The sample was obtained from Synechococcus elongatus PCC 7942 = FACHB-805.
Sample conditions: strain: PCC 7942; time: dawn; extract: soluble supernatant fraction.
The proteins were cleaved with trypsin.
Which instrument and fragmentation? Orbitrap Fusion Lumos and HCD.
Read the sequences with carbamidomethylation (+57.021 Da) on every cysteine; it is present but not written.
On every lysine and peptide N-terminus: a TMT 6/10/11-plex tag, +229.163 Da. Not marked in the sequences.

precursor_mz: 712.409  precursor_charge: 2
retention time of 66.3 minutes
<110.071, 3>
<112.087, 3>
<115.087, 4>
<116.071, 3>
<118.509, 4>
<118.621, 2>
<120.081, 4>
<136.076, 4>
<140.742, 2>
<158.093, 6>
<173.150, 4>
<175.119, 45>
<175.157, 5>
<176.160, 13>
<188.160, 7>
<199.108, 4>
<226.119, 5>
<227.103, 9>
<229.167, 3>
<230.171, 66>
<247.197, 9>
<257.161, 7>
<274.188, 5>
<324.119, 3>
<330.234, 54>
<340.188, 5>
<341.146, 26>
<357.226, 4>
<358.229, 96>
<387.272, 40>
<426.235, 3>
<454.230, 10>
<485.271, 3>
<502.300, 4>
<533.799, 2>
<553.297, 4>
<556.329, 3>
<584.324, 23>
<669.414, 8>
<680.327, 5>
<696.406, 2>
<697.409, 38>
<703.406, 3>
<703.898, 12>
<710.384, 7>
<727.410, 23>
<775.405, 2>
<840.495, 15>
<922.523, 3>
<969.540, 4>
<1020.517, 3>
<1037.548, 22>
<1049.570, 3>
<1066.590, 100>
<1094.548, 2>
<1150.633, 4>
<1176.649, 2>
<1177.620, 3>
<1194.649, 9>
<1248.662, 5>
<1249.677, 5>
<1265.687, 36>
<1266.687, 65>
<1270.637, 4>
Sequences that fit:
  QPELPQDIVR: almost certain
Modifications: only the fixed ones; Matched intensity: 76%; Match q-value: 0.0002; Order not shown by the fragments: P5-Q6
Peak assignments:
ion	m/z
imm(R-NH3)	112.087
y1-NH3	158.093
y1	175.119
int. PE-CO	199.108
int. PQ	226.119
int. PE	227.103
whole tag	230.171
y2-NH3	257.161
y2	274.188
a1	330.234
int. PEL	340.188
int. PQD	341.146
b1	358.229
y3	387.272
int. LPQD	454.230
y8^2+	485.271
y4	502.300
y9^2+	533.799
int. PQDIV	553.297
a3	556.329
b3	584.324
a4	669.414
int. PELPQD	680.327
b4	697.409
parent-H2O^2+	703.406
parent-NH3^2+	703.898
y6-NH3	710.384
y6	727.410
y7	840.495
b6	922.523
y8	969.540
b7-NH3	1020.517
b7	1037.548
y9-NH3	1049.570
y9	1066.590
b8	1150.633